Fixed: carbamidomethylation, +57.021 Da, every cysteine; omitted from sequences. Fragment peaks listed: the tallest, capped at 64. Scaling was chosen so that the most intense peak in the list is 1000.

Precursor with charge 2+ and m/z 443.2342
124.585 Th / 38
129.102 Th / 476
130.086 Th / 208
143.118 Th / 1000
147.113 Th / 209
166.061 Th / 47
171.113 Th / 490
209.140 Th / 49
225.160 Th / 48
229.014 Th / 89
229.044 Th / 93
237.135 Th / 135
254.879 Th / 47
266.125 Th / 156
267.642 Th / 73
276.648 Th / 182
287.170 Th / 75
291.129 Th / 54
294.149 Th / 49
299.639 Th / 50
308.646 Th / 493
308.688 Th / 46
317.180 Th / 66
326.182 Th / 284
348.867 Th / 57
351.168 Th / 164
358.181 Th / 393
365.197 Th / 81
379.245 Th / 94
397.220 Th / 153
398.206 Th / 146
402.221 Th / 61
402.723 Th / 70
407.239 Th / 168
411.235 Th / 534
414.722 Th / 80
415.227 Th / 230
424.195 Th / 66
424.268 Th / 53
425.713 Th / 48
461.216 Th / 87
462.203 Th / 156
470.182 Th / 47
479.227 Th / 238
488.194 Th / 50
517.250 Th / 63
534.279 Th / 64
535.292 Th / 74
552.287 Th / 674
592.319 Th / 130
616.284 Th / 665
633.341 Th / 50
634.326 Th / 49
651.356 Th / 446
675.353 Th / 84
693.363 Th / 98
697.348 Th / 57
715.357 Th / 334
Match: GLVHQGM[+15.9949]K (confident)
Bond coverage: 7 of 7 | Protein: Protein kinase C gamma type (PRKCG, P05129) | Residues: 123-130 | Peptide ends: one end was not made by the enzyme | Stretches of unproven order: none
Assignments:
124.585 Th / 38 ?
129.102 Th / 476 y1-H2O+
130.086 Th / 208 y1-NH3+
143.118 Th / 1000 a2+
147.113 Th / 209 y1+
166.061 Th / 47 ?
171.113 Th / 490 b2+
209.140 Th / 49 int. VH-CO
225.160 Th / 48 ?
229.014 Th / 89 ?
229.044 Th / 93 ?
237.135 Th / 135 int. VH
254.879 Th / 47 ?
266.125 Th / 156 int. HQ
267.642 Th / 73 ?
276.648 Th / 182 y5-CH4SO++
287.170 Th / 75 y3-CH4SO+
291.129 Th / 54 ?
294.149 Th / 49 y2+
299.639 Th / 50 ?
308.646 Th / 493 y5++
308.688 Th / 46 ?
317.180 Th / 66 ?
326.182 Th / 284 y6-CH4SO++
348.867 Th / 57 ?
351.168 Th / 164 y3+
358.181 Th / 393 y6++
365.197 Th / 81 ?
379.245 Th / 94 a4+
397.220 Th / 153 ?
398.206 Th / 146 ?
402.221 Th / 61 ?
402.723 Th / 70 ?
407.239 Th / 168 b4+
411.235 Th / 534 parent-CH4SO++
414.722 Th / 80 y7++
415.227 Th / 230 y4-CH4SO+
424.195 Th / 66 ?
424.268 Th / 53 ?
425.713 Th / 48 ?
461.216 Th / 87 y4-H2O+
462.203 Th / 156 y4-NH3+
470.182 Th / 47 int. HQGM[+15.9949]
479.227 Th / 238 y4+
488.194 Th / 50 ?
517.250 Th / 63 ?
534.279 Th / 64 ?
535.292 Th / 74 b5+
552.287 Th / 674 y5-CH4SO+
592.319 Th / 130 b6+
616.284 Th / 665 y5+
633.341 Th / 50 ?
634.326 Th / 49 ?
651.356 Th / 446 y6-CH4SO+
675.353 Th / 84 b7-CH4SO+
693.363 Th / 98 ?
697.348 Th / 57 ?
715.357 Th / 334 y6+

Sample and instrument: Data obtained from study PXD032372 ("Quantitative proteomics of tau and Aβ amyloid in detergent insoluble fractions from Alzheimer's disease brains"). The sample was sourced from Homo sapiens. The sample: material: frontal cortex; clinical group: Alzheimer's disease. The peptides come from proteins digested with trypsin. Acquisition details: instrument Orbitrap Eclipse, fragmentation HCD.